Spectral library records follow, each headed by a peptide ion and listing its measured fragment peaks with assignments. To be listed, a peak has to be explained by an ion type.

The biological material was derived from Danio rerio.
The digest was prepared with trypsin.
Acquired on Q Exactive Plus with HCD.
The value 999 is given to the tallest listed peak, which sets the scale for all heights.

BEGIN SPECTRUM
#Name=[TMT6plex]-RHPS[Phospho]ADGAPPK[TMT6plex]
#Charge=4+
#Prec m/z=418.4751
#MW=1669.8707
551.252:246[b8^2] 523.327:52[b2] 515.734:180[b7^2] 506.301:27[b2-NH3] 502.264:496[b8-H3PO4^2] 487.223:42[b6^2] 473.326:999[y2] 466.746:498[b7-H3PO4^2]
438.236:129[b6-H3PO4^2] 380.721:39[b5-H3PO4^2] 376.274:298[y1] 345.204:110[b4-H3PO4^2] 285.693:243[y3^2] 237.167:107[y2^2] 230.169:311[cleaved tag] 112.087:61[R-NH3 immonium]
110.071:86[H immonium]
END SPECTRUM
Reliability: 0.99

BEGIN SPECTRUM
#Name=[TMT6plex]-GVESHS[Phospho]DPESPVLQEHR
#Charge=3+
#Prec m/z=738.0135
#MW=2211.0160
1191.604:435[y10] 965.511:246[y8] 923.436:254[b7-H3PO4] 878.480:420[y7] 705.345:394[precursor-H3PO4^3] 682.361:146[y5] 618.785:106[b10-H3PO4^2] 602.332:200[b4]
575.270:204[b9-H3PO4^2] 515.300:179[b3] 511.211:262[b7^2] 462.222:999[b7-H3PO4^2] 404.709:90[b6-H3PO4^2] 370.199:96[b5^2] 314.133:111[internal PES] 312.177:189[y2]
230.169:331[cleaved tag] 175.118:605[y1] 112.087:135[R-NH3 immonium] 110.071:519[H immonium] 102.055:108[E immonium]
END SPECTRUM
Reliability: 0.99